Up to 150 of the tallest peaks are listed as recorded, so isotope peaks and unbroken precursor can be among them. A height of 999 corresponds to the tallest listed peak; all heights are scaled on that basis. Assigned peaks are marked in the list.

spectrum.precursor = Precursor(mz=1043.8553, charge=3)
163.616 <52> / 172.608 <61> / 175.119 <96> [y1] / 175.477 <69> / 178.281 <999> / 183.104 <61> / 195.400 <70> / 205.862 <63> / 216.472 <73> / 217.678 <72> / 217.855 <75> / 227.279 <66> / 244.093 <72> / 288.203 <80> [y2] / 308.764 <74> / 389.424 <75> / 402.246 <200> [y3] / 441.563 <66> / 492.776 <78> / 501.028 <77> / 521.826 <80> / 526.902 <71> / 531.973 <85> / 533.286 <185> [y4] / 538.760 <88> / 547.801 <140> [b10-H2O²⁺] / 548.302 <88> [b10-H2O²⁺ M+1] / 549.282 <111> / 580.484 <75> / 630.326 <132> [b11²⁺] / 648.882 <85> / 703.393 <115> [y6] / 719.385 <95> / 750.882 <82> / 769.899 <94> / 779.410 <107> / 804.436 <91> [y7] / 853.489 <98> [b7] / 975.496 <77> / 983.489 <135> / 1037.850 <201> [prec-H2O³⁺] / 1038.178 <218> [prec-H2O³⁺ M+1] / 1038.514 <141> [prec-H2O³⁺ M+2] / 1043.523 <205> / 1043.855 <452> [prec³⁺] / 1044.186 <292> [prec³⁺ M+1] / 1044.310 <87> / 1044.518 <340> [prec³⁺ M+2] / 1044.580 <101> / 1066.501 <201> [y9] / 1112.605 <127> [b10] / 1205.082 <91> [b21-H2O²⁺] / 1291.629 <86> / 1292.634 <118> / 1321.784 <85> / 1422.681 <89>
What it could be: {"RLVEVQQTSAM(ox)LTTFNEVDM(ox)TAVMNLR": "high"}
Modified residues: oxidation on M11 and oxidation on M20 | Theoretical neutral mass: 3128.5304 Da | Precursor mass error: +4.4 ppm | Explained intensity: 45% | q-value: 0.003 | Taxon: Bacillus subtilis

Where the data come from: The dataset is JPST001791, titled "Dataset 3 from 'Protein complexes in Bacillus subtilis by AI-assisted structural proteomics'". Biological source: Bacillus subtilis subsp. subtilis str. 168. Sample details: strain: 168; material: cells, soluble proteome; treatment: in-cell crosslinking with DSSO; extract: crosslinked peptides enriched by cation exchange and size exclusion chromatography. Digested with trypsin. MS used: Orbitrap Fusion Lumos.